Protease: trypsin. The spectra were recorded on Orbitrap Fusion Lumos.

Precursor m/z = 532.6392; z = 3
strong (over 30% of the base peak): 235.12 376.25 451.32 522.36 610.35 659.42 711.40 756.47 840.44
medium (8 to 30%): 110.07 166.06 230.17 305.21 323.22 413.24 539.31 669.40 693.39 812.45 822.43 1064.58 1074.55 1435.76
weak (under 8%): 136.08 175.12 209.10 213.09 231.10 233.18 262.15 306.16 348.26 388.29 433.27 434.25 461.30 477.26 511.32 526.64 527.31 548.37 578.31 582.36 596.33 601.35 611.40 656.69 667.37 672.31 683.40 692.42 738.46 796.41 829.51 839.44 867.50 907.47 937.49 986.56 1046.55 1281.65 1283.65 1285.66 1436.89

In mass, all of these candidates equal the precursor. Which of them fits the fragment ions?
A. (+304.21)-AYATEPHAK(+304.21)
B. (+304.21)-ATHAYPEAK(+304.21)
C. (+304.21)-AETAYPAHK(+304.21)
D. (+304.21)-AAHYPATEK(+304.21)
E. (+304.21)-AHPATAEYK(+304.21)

Selected: A, (+304.21)-AYATEPHAK(+304.21).

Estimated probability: 99%
Peak identities: [(110.07, "immonium H"), (136.08, "immonium Y"), (209.10, "internal-HA"), (213.09, "internal-TE-H2O"), (231.10, "internal-TE"), (235.12, "internal-PH"), (305.21, "cleaved tag"), (306.16, "internal-PHA"), (348.26, "a1"), (376.25, "b1"), (434.25, "y5-H2O++"), (451.32, "y1"), (511.32, "a2"), (522.36, "y2"), (526.64, "prec-H2O+++"), (539.31, "b2"), (582.36, "a3"), (610.35, "b3"), (659.42, "y3"), (683.40, "a4"), (693.39, "b4-H2O"), (711.40, "b4"), (738.46, "y4-H2O"), (756.47, "y4"), (812.45, "a5"), (822.43, "b5-H2O"), (840.44, "b5"), (867.50, "y5-H2O"), (937.49, "b6"), (986.56, "y6"), (1046.55, "a7"), (1074.55, "b7")]